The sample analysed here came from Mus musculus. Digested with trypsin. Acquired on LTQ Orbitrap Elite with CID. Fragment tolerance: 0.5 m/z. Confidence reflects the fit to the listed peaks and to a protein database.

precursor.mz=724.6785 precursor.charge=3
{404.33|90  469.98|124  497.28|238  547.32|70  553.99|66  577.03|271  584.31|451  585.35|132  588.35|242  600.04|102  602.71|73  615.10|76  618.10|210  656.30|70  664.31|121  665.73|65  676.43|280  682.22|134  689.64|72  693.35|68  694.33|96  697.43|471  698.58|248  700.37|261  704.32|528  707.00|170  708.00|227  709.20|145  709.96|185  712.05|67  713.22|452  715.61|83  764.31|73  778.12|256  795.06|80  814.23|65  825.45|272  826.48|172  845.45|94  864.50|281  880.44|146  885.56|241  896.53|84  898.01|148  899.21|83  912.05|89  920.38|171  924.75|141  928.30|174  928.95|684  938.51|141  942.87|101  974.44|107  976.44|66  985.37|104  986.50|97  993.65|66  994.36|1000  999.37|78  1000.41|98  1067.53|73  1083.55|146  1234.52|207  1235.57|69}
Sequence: [Carbamidomethyl]-KMEGDLNEMEIQLSHANR, probability 0.45; K[Carbamidomethyl]MEGDLNEMEIQLSHANR, probability 0.35; KM[Carbamidomethyl]EGDLNEMEIQLSHANR, probability 0.05
Too few site-determining ions to place the modification firmly.
Precursor neutral mass: 2171.014 Da
Ion assignments, assuming the first: 497.28 = y4; 584.31 = y5; 697.43 = y6; 825.45 = y7; 938.51 = y8; 469.98 = y8²⁺; 1067.53 = y9; 600.04 = y10²⁺; 664.31 = y11²⁺; 778.12 = y13²⁺; 994.36 = y17²⁺; 845.45 = b7; 974.44 = b8; 1234.52 = b10; 795.06 = b13²⁺; 999.37 = b17²⁺; 898.01 = b15-H2O²⁺; 585.35 = y5 M+1; 698.58 = y6 M+1; 826.48 = y7 M+1; 1235.57 = b10 M+1